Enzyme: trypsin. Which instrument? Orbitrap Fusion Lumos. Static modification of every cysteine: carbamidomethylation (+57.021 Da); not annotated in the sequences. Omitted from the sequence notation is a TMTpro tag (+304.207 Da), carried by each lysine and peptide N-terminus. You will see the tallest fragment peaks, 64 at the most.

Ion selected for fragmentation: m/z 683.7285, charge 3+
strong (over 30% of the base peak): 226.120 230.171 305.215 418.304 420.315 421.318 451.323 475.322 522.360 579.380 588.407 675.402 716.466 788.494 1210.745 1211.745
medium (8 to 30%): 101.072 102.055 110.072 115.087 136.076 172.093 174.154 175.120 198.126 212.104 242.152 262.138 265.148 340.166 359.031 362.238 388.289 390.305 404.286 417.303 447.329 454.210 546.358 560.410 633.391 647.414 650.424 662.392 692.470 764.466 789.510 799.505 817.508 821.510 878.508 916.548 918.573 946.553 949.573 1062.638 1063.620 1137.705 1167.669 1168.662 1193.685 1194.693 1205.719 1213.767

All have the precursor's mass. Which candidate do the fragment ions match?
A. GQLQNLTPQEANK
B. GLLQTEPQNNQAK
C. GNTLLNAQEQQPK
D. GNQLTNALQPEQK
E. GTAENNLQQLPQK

B
Matches among the b and y ions: 2 for A, 11 for B, 2 for C, 3 for D and 4 for E.

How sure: firm, 99%
Ion assignments:
451.32: y1
475.32: b2
588.41: b3
522.36: y2
305.22: intact tag
716.47: b4
946.55: b6
817.51: b5
362.24: b1
101.07: imm(Q)
447.33: a2
799.51: b5-H2O
633.39: y3-NH3
878.51: y5
454.21: internal-PQNN
650.42: y3
340.17: internal-PQN
764.47: y4
560.41: a3
102.06: imm(E)